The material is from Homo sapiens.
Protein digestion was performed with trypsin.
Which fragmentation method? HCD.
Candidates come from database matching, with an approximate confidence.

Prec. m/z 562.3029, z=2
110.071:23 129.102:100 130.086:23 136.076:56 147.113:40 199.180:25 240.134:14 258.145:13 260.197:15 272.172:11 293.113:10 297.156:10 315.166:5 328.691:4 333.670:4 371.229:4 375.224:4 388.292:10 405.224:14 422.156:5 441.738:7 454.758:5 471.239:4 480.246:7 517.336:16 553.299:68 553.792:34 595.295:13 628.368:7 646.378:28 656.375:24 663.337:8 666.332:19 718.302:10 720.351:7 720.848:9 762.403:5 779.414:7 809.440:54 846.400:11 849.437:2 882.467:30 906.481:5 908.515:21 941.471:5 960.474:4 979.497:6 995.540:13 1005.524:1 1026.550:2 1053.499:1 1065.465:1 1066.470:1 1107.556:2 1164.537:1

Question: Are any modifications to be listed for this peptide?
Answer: No modifications to list.

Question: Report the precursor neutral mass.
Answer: 1122.591 Da = 2 × (m/z − 1.00728).

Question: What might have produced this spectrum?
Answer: QSVYEEKLK
Confidence: secure
Could also be: n/a

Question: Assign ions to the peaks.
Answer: y1-H2O at 129.102; y1-NH3 at 130.086; immonium Y at 136.076; y1 at 147.113; int. EK-H2O at 240.134; int. EK at 258.145; y2 at 260.197; int. YE at 293.113; b3-H2O at 297.156; b3 at 315.166; int. EKL at 371.229; y3 at 388.292; y6²⁺ at 405.224; int. YEE at 422.156; y7²⁺ at 454.758; b8-H2O²⁺ at 480.246; y4 at 517.336; precursor-H2O²⁺ at 553.299; precursor-NH3²⁺ at 553.792; y5-H2O at 628.368; y5 at 646.378; b6-H2O at 718.302; y6 at 809.440; b7-H2O at 846.400; y7 at 908.515; b8-NH3 at 960.474; y8 at 995.540

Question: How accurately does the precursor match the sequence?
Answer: Against the calculated m/z of 562.3033, the error is -0.7 ppm.

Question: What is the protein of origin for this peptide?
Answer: Eukaryotic translation initiation factor 3 subunit A (EIF3A, Q14152), residues 769 to 777.

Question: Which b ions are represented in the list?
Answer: b3.

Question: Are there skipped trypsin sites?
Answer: 1 skipped, after K7.